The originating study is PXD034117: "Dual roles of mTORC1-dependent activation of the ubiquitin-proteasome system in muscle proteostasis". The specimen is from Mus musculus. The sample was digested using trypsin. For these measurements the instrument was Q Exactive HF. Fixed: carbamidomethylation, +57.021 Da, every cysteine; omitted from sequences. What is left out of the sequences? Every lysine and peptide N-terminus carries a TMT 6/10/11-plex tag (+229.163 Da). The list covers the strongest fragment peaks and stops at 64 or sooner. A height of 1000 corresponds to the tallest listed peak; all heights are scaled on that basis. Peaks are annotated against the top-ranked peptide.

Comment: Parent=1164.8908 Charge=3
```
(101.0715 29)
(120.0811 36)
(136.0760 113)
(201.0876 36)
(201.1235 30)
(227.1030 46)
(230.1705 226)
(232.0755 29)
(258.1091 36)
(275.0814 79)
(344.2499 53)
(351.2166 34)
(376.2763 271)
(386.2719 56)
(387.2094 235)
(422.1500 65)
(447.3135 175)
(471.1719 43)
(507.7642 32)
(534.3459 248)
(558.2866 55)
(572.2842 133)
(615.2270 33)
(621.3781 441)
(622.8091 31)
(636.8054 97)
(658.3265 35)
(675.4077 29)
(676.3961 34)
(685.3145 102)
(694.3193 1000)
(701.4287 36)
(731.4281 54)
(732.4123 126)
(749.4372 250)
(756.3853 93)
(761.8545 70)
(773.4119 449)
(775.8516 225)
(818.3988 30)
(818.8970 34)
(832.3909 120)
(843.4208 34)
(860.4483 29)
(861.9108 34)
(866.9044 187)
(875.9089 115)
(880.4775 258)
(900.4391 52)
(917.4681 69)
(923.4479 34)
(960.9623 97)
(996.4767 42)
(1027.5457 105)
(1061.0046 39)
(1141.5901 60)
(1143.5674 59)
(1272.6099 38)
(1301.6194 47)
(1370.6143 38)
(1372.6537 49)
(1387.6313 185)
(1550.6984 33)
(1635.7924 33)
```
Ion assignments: 376.28 -> y1, 447.31 -> y2, 534.35 -> y3, 621.38 -> y4, 749.44 -> y5, 880.48 -> y6, 1027.55 -> y7, 1141.59 -> y8, 1301.62 -> y9, 1372.65 -> y10, 386.27 -> b1, 773.41 -> b6, 387.21 -> b6²⁺, 860.45 -> b7, 917.47 -> b8, 507.76 -> b9²⁺, 1143.57 -> b10, 572.28 -> b10²⁺, 1272.61 -> b11, 636.81 -> b11²⁺, 1387.63 -> b12, 694.32 -> b12²⁺, 1550.70 -> b13, 775.85 -> b13²⁺, 832.39 -> b14²⁺, 875.91 -> b15²⁺, 960.96 -> b17²⁺, 996.48 -> b18²⁺, 1061.00 -> b19²⁺, 731.43 -> y5-H2O, 732.41 -> y5-NH3, 756.39 -> b6-NH3, 843.42 -> b7-NH3, 900.44 -> b8-NH3, 1370.61 -> b12-NH3, 685.31 -> b12-H2O²⁺, 866.90 -> b15-H2O²⁺, 923.45 -> b16-H2O²⁺, 201.09 -> internal-AE, 201.12 -> internal-LS, 227.10 -> internal-PE, 232.08 -> internal-AC, 258.11 -> internal-GAE, 275.08 -> internal-CN, 422.15 -> internal-CNF, 471.17 -> internal-PEED, 101.07 -> Q immonium, 120.08 -> F immonium, 136.08 -> Y immonium, 230.17 -> cleaved tag
Peptide: RGTGGDSGPEEDYLSLGAEACNFMQSSAK (99%)
Mods: only the fixed ones
Formula: C140[13C]8H232N38[15N]2O53S2
Calculated monoisotopic mass: 3491.6339 Da
Precursor mass error: +4.8 ppm
Matched intensity: 92%
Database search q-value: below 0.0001
Source protein: Synaptopodin-2 (Synpo2, Q91YE8)
Order not fixed by the main ion series: G2-D6, L16-G17